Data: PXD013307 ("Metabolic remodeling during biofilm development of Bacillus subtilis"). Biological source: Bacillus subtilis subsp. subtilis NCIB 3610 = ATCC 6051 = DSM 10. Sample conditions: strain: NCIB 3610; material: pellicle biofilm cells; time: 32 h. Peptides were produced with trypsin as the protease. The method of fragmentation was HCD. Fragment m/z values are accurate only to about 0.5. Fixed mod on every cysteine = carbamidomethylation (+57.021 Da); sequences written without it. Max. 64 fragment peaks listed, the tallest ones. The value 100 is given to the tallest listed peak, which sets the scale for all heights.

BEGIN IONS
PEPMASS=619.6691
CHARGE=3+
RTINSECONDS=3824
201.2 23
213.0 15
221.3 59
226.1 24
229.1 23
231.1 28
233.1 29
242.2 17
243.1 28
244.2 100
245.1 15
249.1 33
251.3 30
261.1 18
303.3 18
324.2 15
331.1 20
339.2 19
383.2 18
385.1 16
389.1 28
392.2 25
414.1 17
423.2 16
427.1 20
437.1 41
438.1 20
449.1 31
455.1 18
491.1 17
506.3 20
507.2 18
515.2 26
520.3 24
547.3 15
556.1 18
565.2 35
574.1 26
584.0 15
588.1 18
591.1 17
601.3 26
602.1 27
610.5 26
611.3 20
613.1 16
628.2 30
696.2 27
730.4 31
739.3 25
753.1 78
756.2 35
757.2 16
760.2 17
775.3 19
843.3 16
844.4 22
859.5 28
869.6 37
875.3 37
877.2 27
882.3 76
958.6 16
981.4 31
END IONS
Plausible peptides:
1. TEDDLTAEILQLTGIPK, 50%
2. TEDDITAEILQLTGIPK, 50%
Fragment assignments, taking the likeliest candidate:
- b2-H2O, 213.0
- y2-H2O, 226.1
- b2, 231.1
- y2, 244.2
- y3-H2O, 339.2
- y4, 414.1
- y5, 515.2
- b5-H2O or y10(2+), 556.1
- b5, 574.1
- y6, 628.2
- y7 or y14(2+), 756.2
- y8 or y16-H2O(2+), 869.6
- b8, 875.3